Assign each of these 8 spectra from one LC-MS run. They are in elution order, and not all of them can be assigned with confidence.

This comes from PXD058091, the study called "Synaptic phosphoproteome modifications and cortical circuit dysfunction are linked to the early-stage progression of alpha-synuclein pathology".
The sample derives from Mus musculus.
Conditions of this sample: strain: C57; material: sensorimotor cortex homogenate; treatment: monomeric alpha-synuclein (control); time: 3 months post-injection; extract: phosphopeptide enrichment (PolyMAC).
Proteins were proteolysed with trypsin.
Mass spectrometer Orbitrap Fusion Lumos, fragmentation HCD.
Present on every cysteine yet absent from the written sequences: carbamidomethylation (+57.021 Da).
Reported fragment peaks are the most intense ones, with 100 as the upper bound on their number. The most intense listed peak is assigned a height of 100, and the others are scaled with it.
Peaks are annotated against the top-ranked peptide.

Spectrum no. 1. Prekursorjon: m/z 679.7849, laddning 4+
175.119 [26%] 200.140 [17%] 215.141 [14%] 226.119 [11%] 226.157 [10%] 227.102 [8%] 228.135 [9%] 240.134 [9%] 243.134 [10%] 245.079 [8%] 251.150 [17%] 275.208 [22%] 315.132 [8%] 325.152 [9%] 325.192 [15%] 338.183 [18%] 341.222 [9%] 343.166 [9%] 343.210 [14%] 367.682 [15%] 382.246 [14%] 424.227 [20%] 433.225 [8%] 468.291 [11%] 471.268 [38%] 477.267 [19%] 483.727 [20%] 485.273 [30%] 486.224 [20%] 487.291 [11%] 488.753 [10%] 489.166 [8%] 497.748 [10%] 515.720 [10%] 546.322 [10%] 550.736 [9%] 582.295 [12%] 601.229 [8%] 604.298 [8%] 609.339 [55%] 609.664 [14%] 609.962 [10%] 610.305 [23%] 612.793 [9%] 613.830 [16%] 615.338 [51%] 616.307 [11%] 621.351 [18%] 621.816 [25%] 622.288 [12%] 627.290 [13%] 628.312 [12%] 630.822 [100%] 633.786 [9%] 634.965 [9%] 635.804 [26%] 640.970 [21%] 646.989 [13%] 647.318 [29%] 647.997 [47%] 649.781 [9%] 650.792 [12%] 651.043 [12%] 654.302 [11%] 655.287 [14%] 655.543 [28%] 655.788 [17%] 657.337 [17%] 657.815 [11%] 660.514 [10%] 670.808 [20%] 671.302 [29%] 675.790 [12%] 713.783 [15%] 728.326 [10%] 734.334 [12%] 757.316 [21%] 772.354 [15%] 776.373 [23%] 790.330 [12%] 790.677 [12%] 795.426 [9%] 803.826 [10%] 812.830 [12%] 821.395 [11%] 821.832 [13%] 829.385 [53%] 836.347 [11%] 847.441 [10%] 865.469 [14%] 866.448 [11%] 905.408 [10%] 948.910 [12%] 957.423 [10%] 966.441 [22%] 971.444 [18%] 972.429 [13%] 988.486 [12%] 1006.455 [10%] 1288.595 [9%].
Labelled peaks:
y1 +R: 175.119
y3 +PA: 343.210
y4 +Q: 471.268
y6 +AD: 657.337
y7 +D: 772.354
y8 +G: 829.385
y9 +H: 966.441
y9(2+): 483.727
y12(2+) +DNA: 633.786
y13(2+) +C: 713.783
y14(2+) +S: 757.316
y15(2+) +E: 821.832
b2 +LH: 251.150
b5(2+) +RIE: 325.192
y15-H2O(2+): 812.830
b7-H3PO4: 847.441
b7-H3PO4(2+): 424.227
b8-H3PO4(2+): 488.753
precursor-H3PO4(4+): 655.287
int. ADQ: 315.132
precursor-H3PO4(4+)+i: 655.543
precursor-H3PO4(4+)+2i: 655.788
Candidate sequences:
1) LHRIET(ph)DEESCDNAHGDADQPAR | 90%
2) LHRIETDEES(ph)CDNAHGDADQPAR | 5%
Theoretical neutral mass: 2715.0981 Da
Intensity explained: 25%
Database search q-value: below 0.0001

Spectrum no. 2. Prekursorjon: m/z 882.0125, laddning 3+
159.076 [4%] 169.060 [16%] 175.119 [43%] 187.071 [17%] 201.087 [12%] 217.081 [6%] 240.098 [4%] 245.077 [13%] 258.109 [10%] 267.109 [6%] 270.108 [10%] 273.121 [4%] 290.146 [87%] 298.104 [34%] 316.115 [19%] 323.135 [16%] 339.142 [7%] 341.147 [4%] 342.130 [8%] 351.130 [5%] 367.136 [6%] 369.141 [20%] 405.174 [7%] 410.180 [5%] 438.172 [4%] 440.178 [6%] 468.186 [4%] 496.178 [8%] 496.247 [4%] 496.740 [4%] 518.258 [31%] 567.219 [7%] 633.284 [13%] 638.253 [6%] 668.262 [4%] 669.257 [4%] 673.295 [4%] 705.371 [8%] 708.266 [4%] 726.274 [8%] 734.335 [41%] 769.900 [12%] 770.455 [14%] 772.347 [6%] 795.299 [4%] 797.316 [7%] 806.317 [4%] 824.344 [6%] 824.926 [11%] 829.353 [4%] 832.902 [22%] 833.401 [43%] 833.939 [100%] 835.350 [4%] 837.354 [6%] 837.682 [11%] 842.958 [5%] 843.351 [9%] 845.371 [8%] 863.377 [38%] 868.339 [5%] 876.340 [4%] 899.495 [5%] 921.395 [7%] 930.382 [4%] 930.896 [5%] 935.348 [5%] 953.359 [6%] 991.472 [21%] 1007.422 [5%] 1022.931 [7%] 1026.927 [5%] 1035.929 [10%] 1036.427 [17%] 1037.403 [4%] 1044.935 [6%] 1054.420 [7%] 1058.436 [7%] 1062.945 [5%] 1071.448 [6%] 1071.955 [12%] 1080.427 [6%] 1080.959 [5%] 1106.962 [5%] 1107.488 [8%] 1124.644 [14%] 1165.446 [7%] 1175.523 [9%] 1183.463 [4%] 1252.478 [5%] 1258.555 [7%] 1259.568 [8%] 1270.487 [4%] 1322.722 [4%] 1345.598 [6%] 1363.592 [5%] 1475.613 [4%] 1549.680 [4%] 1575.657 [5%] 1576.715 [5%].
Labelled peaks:
y1 +R: 175.119
y2 +D: 290.146
y3 +D: 405.174
y4 +I: 518.258
y5 +D: 633.284
y6 +T: 734.335
y7 +E: 863.377
y8 +K: 991.472
b2 +EG: 187.071
b3 +E: 316.115
b10: 953.359
b11 +T: 1054.420
b12 +E: 1183.463
b13 +S: 1270.487
y2-NH3: 273.121
y7-H2O: 845.371
y10-H3PO4: 1175.523
y12-H3PO4: 1363.592
y19-H3PO4(2+): 1044.935
b2-H2O: 169.060
b3-H2O: 298.104
b4-H2O: 369.141
b5-H2O: 440.178
b8-H2O: 669.257
b9-H2O: 806.317
b10-H2O: 935.348
b12-H2O: 1165.446
b13-H2O: 1252.478
b21-H3PO4(2+): 1071.448
a2: 159.076
precursor-NH3(3+): 876.340
int. EA: 201.087
int. ES: 217.081
int. GEA-H2O: 240.098
int. GEA: 258.109
int. HE: 267.109
int. GGDH: 367.136
b21-H3PO4(2+)+i: 1071.955
Candidate sequences:
1) EGEAAGGDHETESTS(ph)DKETDIDDR | 80%
2) EGEAAGGDHETEST(ph)SDKETDIDDR | 10%

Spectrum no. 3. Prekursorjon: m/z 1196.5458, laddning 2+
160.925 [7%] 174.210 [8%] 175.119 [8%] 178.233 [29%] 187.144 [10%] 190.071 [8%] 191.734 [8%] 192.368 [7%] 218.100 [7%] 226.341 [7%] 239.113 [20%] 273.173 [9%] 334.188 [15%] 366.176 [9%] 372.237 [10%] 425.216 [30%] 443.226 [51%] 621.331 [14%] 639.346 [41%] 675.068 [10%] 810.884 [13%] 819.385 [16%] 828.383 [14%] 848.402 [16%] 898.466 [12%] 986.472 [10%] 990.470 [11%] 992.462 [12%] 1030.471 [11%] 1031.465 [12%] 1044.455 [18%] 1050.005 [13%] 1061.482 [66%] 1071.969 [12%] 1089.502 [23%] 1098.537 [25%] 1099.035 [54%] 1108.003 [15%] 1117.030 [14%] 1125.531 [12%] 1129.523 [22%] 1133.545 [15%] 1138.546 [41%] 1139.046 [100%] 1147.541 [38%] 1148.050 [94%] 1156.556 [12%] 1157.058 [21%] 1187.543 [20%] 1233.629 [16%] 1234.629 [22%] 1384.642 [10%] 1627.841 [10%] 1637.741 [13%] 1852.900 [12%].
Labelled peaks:
y4: 443.226
y6 +PV: 639.346
y9 +SAT: 898.466
y12 +PTH: 1233.629
b8: 848.402
b10 +GS: 992.462
y4-H2O: 425.216
y6-H2O: 621.331
b11-H3PO4: 1061.482
b17-H3PO4(2+): 828.383
a2: 187.144
precursor-H3PO4(2+): 1147.541
precursor-H2O(2+): 1187.543
int. PVH: 334.188
precursor-H3PO4(2+)+i: 1148.050
y12+i: 1234.629
Candidate sequences:
1) TISSSSERGSS(ph)PTHSATPVHTSV | 85%
Theoretical neutral mass: 2391.0704 Da
Intensity explained: 41%
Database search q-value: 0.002

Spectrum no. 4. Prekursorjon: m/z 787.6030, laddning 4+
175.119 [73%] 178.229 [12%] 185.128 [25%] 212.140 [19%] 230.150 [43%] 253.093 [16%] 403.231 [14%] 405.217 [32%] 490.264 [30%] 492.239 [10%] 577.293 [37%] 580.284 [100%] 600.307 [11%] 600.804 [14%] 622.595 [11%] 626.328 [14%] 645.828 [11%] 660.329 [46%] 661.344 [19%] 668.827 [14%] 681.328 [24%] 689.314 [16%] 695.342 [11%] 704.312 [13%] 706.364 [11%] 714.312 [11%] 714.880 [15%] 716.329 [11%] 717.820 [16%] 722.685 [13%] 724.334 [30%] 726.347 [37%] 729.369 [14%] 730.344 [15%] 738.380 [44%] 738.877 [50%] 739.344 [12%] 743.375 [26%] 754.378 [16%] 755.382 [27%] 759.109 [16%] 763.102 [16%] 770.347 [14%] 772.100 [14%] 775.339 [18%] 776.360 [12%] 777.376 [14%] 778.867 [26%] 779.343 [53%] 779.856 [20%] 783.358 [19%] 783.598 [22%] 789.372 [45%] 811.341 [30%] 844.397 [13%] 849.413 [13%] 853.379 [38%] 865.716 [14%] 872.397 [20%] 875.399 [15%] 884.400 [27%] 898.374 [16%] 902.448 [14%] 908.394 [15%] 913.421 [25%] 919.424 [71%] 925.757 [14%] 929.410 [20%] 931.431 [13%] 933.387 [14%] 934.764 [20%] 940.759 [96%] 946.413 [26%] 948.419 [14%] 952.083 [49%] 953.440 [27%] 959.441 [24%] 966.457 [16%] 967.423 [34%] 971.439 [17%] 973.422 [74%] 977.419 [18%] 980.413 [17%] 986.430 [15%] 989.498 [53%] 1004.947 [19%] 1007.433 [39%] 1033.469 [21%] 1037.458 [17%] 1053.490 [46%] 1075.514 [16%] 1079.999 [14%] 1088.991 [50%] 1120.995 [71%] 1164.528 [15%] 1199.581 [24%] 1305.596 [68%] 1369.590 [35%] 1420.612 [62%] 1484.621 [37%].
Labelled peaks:
y1 +R: 175.119
y3 +LD: 403.231
y4 +S: 490.264
y5 +S: 577.293
y6 +M(ox): 724.334
y7 +E: 853.379
y8 +L: 966.457
y9 +S: 1053.490
y13: 1369.590
y14 +D: 1484.621
y15(2+) +H: 811.341
y17(2+) +GH: 908.394
y19(2+) +GS: 980.413
y22(2+) +PAL: 1120.995
y28(3+): 973.422
b2 +KT: 230.150
b10: 1075.514
b14(2+): 695.342
y6-CH4SO: 660.329
y7-CH4SO: 789.372
y9-CH4SO: 989.498
y13-CH4SO: 1305.596
y15-CH4SO(2+): 779.343
y19-CH4SO(2+): 948.419
b2-H2O: 212.140
b8-H3PO4(2+): 405.217
b9-H2O: 986.430
b15-H3PO4(2+): 714.880
b28-H2O(2+): 1420.612
precursor-H3PO4(4+): 763.102
precursor-NH3(4+): 783.358
Candidate sequences:
1) KTPEGRAS(ph)PALGSGHHDGSGDSLEM(ox)SSLDR | 90%
2) KT(ph)PEGRASPALGSGHHDGSGDSLEM(ox)SSLDR | 10%
Theoretical neutral mass: 3146.3724 Da
Intensity explained: 41%

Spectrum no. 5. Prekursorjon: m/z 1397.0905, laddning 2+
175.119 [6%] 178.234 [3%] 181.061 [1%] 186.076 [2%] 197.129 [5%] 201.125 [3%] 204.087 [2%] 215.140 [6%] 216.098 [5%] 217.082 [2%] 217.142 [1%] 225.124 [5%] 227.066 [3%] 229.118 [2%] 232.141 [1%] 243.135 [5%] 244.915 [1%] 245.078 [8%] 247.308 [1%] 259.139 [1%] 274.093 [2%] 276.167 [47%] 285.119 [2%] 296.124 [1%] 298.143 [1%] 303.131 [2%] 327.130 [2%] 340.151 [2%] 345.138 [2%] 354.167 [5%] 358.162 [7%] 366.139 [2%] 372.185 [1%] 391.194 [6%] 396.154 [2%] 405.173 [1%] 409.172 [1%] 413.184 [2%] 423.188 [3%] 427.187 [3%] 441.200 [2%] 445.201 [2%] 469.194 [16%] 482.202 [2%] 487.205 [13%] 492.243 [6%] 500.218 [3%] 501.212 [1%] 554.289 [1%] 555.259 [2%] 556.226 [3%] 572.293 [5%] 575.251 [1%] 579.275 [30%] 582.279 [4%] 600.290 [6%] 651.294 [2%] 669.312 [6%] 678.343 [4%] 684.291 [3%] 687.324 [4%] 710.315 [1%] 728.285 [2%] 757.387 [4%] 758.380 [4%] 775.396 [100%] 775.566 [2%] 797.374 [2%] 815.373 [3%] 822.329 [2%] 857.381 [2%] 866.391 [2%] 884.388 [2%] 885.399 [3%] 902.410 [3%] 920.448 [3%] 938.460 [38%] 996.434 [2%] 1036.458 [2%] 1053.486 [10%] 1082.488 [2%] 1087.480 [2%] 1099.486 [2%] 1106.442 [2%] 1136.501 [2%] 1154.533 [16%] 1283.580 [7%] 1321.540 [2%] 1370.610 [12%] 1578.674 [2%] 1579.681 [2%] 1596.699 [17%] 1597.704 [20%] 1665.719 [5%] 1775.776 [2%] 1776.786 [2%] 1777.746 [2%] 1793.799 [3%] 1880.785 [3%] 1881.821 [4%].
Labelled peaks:
y1 +R: 175.119
y2 +T: 276.167
y3 +D: 391.194
y4 +T: 492.243
y5 +S: 579.275
y6 +V: 678.343
y7 +P: 775.396
y8 +Y: 938.460
y9 +D: 1053.486
y10 +T: 1154.533
y11 +E: 1283.580
y12 +S: 1370.610
y14 +PE: 1596.699
b2 +EI: 243.135
b4 +ED: 487.205
b5 +L: 600.290
b6 +S: 687.324
b7 +Q: 815.373
b8 +S: 902.410
y2-NH3: 259.139
y7-H2O: 757.387
y8-H2O: 920.448
y9-NH3: 1036.458
y14-NH3: 1579.681
y15-H3PO4: 1665.719
y16-H3PO4: 1793.799
b2-H2O: 225.124
b3-H2O: 354.167
b4-H2O: 469.194
b5-H2O: 582.279
b6-H2O: 669.312
b7-H2O: 797.374
b10-H3PO4: 1099.486
a2: 215.140
a5: 572.293
int. PV: 197.129
int. LS: 201.125
int. SQ: 216.098
int. ES: 217.082
int. ED-H2O: 227.066
int. DL: 229.118
int. ED: 245.078
int. SQS-H2O: 285.119
int. SQS: 303.131
int. IED-H2O: 340.151
int. IED: 358.162
y14+i: 1597.704
Candidate sequences:
1) EIEDLSQSQS(ph)PESETDYPVSTDTR | 99%
Theoretical neutral mass: 2792.1549 Da
Intensity explained: 82%
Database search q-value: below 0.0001

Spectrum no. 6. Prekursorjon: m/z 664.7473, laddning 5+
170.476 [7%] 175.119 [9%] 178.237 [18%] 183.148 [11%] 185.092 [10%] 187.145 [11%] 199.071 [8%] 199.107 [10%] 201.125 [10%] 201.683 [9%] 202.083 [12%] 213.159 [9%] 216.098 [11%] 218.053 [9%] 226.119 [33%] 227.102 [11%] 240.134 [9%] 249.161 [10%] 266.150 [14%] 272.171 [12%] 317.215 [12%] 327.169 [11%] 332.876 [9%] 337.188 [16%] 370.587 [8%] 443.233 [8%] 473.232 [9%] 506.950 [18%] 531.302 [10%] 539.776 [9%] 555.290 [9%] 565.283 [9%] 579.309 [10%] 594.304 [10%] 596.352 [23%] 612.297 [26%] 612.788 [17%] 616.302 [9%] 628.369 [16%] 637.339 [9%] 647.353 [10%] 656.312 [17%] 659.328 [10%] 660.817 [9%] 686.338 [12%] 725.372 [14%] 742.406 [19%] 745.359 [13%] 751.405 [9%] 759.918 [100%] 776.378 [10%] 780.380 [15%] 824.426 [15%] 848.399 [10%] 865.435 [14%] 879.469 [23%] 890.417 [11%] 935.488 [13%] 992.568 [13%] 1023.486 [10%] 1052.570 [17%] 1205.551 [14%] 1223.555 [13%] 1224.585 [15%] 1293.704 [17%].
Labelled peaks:
y3 +GIK: 317.215
y6 +PVD: 628.369
y7 +N: 742.406
y8 +H: 879.469
y9 +I: 992.568
y12 +TTV: 1293.704
y12(2+): 647.353
y14(2+) +PQ: 759.918
y14(3+): 506.950
y15(2+) +E: 824.426
b2 +NS: 202.083
b5 +SAI: 473.232
b12: 1223.555
b12(2+): 612.297
b13(2+) +P: 660.817
b16(2+) +PAA: 780.380
y7-NH3: 725.372
y14-NH3(2+): 751.405
b12-H2O: 1205.551
int. EP-CO: 199.107
int. SL: 201.125
int. VI: 213.159
int. PQ: 226.119
int. EP: 227.102
int. PAA: 240.134
int. PPA: 266.150
int. PQT: 327.169
int. PPAA: 337.188
Candidate sequences:
1) NSSAITS(ph)PKGSLPPAALEPQTTVIHNPVDGIK | 65%
2) NSSAIT(ph)SPKGSLPPAALEPQTTVIHNPVDGIK | 10%
3) NSSAITSPKGS(ph)LPPAALEPQTTVIHNPVDGIK | 10%

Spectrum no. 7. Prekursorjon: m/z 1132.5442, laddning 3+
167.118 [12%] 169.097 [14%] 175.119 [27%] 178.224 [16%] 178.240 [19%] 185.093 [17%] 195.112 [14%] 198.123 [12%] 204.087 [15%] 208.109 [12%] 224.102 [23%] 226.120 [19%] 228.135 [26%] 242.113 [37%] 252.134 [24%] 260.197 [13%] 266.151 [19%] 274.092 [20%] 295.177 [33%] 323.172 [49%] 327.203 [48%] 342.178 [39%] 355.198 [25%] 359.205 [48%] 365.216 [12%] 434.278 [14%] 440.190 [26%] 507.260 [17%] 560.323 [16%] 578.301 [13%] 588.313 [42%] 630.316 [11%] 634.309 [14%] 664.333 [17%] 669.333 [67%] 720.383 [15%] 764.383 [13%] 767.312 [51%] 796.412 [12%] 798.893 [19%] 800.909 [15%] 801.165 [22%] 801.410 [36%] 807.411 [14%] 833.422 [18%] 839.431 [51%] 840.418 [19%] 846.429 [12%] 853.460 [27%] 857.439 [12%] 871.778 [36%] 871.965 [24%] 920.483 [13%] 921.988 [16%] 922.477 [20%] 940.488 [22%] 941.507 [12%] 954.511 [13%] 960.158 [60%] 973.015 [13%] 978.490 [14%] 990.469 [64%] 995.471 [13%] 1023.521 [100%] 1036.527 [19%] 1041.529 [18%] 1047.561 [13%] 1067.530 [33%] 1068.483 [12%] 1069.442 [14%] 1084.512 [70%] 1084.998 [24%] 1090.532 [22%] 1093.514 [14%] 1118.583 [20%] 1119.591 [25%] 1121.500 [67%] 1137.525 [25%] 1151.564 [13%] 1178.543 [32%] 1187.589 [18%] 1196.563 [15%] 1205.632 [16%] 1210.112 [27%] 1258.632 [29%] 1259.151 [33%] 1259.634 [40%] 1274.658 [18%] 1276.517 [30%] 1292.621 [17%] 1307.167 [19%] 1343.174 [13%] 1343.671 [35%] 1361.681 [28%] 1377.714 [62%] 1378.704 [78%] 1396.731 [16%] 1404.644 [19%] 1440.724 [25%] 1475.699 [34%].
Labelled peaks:
y1 +R: 175.119
y3 +PS: 359.205
y7: 767.312
y11: 1121.500
y15: 1475.699
b2 +LN: 228.135
b3 +N: 342.178
b10: 1047.561
b12 +AS: 1205.632
y7-H3PO4: 669.333
y11-H3PO4: 1023.521
y15-H3PO4: 1377.714
y23-H3PO4(2+): 1090.532
b13-H2O: 1274.658
b14-H3PO4: 1361.681
int. PSG-H2O: 224.102
int. PSG: 242.113
int. PPG: 252.134
int. GLPS: 355.198
int. PPGL: 365.216
Candidate sequences:
1) LNNLSPASHLASSS(ph)PPPGLPSGLPSGLPSGS(ph)PSR | 50%
2) LNNLSPASHLASS(ph)SPPPGLPSGLPSGLPSGS(ph)PSR | 20%
3) LNNLSPASHLASSS(ph)PPPGLPSGLPSGLPS(ph)GSPSR | 10%

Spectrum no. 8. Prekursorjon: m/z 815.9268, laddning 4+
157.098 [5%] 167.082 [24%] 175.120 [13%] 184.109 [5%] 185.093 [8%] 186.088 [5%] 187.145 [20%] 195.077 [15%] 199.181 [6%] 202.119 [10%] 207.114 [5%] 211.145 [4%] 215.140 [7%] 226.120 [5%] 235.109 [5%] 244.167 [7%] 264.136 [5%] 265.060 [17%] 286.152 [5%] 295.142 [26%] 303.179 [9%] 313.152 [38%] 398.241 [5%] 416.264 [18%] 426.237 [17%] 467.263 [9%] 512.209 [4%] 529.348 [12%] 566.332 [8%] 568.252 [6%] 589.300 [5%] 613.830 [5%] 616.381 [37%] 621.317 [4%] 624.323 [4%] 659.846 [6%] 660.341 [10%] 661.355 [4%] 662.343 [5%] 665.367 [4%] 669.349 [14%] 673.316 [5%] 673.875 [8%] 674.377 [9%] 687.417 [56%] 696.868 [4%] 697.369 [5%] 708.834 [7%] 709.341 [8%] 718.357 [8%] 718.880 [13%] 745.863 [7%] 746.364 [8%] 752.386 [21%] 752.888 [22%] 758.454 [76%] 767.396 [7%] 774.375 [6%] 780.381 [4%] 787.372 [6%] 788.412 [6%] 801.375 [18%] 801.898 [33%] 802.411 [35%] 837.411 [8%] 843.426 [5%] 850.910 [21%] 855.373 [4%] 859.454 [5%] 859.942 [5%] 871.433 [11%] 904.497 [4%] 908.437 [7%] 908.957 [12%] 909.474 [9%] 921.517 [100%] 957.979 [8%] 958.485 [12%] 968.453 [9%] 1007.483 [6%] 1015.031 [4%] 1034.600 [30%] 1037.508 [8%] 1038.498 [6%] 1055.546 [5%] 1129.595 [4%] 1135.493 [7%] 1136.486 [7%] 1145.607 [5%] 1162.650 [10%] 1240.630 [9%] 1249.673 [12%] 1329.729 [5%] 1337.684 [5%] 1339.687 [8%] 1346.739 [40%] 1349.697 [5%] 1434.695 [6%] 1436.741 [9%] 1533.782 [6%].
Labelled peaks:
y1 +R: 175.120
y2 +Q: 303.179
y3 +L: 416.264
y4 +L: 529.348
y5 +S: 616.381
y6 +A: 687.417
y7 +A: 758.454
y8 +Y: 921.517
y9 +L: 1034.600
y10 +Q: 1162.650
y12 +PS: 1346.739
y12(2+): 673.875
b2 +TL: 215.140
b14(2+): 780.381
b17(2+) +AGQ: 908.437
b18(2+) +V: 957.979
y2-NH3: 286.152
y8-NH3: 904.497
y12-NH3: 1329.729
y12-NH3(2+): 665.367
b17-H3PO4(2+): 859.454
a2: 187.145
int. PS-CO: 157.098
int. PS-H2O: 167.082
int. PS: 185.093
int. GQ: 186.088
int. YA-CO: 207.114
int. LP: 211.145
int. YA: 235.109
int. PS(ph): 265.060
int. PSQ-H2O: 295.142
int. PSQ: 313.152
int. PSQL: 426.237
int. PLAGQ: 467.263
int. PLAGQV: 566.332
int. PSQLY: 589.300
int. PSQLYA: 660.341
y12(2+)+i: 674.377
b18(2+)+i: 958.485
Candidate sequences:
1) TLPS(ph)PPPEEAHLPLAGQVPSQLYAASLLQR | 98%
Theoretical neutral mass: 3259.6642 Da
Intensity explained: 56%
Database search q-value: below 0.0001